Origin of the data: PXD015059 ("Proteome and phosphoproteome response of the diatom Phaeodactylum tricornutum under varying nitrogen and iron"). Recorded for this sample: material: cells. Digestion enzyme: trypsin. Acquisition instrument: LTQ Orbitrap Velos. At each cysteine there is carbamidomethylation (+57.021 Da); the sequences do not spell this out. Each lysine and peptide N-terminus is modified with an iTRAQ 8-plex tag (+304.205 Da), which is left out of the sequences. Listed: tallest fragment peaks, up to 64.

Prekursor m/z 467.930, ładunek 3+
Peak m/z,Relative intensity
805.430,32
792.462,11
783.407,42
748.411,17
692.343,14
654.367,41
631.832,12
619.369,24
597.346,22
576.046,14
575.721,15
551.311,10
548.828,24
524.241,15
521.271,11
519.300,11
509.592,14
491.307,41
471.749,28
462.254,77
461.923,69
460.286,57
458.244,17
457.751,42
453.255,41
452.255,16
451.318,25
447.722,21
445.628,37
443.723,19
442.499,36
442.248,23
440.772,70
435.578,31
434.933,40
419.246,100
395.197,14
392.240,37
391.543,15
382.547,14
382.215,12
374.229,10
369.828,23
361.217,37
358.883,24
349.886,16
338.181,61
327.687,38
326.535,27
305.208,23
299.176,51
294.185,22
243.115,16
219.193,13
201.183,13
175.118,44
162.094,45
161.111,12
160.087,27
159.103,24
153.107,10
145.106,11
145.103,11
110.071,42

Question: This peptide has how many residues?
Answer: 10 residues.

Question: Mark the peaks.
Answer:
- y1 +R, 175.118
- y3 +SV, 361.217
- y4 +V, 460.286
- y5 +H, 597.346
- y5²⁺, 299.176
- y6 +G, 654.367
- y6²⁺, 327.687
- y7 +E, 783.407
- b1 +S, 392.240
- b2 +V, 491.307
- b3 +Q, 619.369
- b4 +E, 748.411
- b5 +G, 805.430
- b6²⁺ +H, 471.749
- y8-NH3²⁺, 447.722
- prec-H2O³⁺, 461.923
- prec-NH3³⁺, 462.254
- H immonium, 110.071

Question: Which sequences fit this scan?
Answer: SVQEGHVSVR - 99%

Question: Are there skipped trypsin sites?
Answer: No missed sites.